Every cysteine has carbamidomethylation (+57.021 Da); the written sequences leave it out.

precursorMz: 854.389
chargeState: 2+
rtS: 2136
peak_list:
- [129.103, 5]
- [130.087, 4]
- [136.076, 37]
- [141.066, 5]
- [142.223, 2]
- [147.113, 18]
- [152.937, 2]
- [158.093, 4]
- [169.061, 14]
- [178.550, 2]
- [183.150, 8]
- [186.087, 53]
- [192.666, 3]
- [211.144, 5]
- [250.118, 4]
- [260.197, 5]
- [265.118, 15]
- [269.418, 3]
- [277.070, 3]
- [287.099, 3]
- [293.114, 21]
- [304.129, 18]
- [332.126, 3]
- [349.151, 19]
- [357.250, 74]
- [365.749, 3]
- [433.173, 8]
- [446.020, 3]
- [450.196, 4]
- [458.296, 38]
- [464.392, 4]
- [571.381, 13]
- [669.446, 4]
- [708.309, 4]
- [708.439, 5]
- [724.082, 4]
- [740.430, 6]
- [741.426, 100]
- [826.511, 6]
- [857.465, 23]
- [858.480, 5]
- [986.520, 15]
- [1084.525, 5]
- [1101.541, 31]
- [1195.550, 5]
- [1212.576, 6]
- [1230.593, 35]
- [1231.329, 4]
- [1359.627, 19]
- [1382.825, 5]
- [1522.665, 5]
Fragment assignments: y1 +K (147.113), y2 +I (260.197), y3 +P (357.250), y4 +T (458.296), y5 +I (571.381), y8 +NGD (857.465), y9 +E (986.520), y10 +D (1101.541), y11 +E (1230.593), y12 +E (1359.627), b2 +AN (186.087), b3 +Y (349.151), y1-H2O (129.103), y1-NH3 (130.087), y10-NH3 (1084.525), y11-H2O (1212.576), b2-NH3 (169.061), b3-NH3 (332.126), a2 (158.093), internal PI-CO (183.150), internal PI (211.144), internal YE-CO (265.118), internal NGD (287.099), internal YE (293.114), imm Y (136.076)
ID: ANYEEDENGDITPIK (prob. 0.99)
Share of listed intensity explained: 69%
Bonds covered: 11 of 14
Protein: M-phase phosphoprotein 6 (MPHOSPH6, Q99547)
Organism: Homo sapiens
Residues whose order the peaks leave open: A1-N2, N8-D10

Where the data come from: Sample origin: Homo sapiens. Peptide fragmentation: HCD.